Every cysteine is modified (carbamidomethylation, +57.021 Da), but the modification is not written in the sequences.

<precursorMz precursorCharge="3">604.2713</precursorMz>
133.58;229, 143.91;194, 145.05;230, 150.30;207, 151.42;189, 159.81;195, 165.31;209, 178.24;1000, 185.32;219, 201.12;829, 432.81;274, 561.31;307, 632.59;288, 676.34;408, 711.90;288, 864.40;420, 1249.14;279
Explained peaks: 561.31 is y4; 676.34 is y5; 864.40 is y7; 201.12 is a2
Leading candidate: DLEEALEM[Oxidation]GMDWSLR 0.60
Measured neutral mass: 1809.792 Da

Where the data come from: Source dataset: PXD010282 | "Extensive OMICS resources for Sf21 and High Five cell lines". Species in the dataset: Spodoptera frugiperda and Trichoplusia ni. The sample: strain: High Five; material: cells; extract: tryptic peptides, high pH reversed-phase prefractionated; method: MaxQuant Andromeda peak list, HCD FTMS. The digest was prepared with trypsin. Fragment m/z values are singly charged equivalents where a charge could be assigned, and as recorded otherwise.